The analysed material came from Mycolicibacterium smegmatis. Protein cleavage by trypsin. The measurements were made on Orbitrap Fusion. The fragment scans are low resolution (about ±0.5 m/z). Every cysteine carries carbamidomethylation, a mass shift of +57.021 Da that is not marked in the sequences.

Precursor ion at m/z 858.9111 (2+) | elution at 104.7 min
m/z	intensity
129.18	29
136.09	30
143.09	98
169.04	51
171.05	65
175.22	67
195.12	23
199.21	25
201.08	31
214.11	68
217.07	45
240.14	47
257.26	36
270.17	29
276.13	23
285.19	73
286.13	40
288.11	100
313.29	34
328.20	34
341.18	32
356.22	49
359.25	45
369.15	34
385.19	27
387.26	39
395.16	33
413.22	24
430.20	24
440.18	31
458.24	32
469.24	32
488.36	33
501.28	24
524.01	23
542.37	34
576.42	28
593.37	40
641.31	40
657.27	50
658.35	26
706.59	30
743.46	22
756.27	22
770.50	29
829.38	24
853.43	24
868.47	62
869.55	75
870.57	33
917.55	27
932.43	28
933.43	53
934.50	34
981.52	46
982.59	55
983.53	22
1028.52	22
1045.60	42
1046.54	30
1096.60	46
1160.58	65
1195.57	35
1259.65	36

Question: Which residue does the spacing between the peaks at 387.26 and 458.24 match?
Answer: For a gap of 70.98, the match is alanine (A), with residue mass 71.04.

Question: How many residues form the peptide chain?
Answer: Number of residues: 15.

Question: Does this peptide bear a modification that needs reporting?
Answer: Yes, oxidation on M12.

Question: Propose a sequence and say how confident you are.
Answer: AVSEAVDQFIDM[Oxidation]FTK (confidence 99%)

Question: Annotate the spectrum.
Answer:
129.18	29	y_1-H2O
136.09	30	unknown
143.09	98	a_2
169.04	51	unknown
171.05	65	b_2
175.22	67	unknown
195.12	23	unknown
199.21	25	unknown
201.08	31	unknown
214.11	68	unknown
217.07	45	unknown
240.14	47	b_3-H2O
257.26	36	unknown
270.17	29	unknown
276.13	23	unknown
285.19	73	unknown
286.13	40	unknown
288.11	100	unknown
313.29	34	unknown
328.20	34	unknown
341.18	32	unknown
356.22	49	unknown
359.25	45	a_4
369.15	34	unknown
385.19	27	unknown
387.26	39	b_4
395.16	33	y_3
413.22	24	unknown
430.20	24	a_5
440.18	31	unknown
458.24	32	b_5
469.24	32	unknown
488.36	33	unknown
501.28	24	unknown
524.01	23	unknown
542.37	34	y_4
576.42	28	unknown
593.37	40	unknown
641.31	40	unknown
657.27	50	y_5
658.35	26	y_5 isotope
706.59	30	unknown
743.46	22	unknown
756.27	22	unknown
770.50	29	y_6
829.38	24	unknown
853.43	24	unknown
868.47	62	unknown
869.55	75	unknown
870.57	33	unknown
917.55	27	y_7
932.43	28	unknown
933.43	53	unknown
934.50	34	unknown
981.52	46	unknown
982.59	55	unknown
983.53	22	unknown
1028.52	22	y_8-NH3
1045.60	42	y_8
1046.54	30	y_8 isotope
1096.60	46	unknown
1160.58	65	y_9
1195.57	35	unknown
1259.65	36	y_10

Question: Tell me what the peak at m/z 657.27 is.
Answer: The ion y_5 accounts for m/z 657.27: the last 5 residues (DMFTK), charge 1+.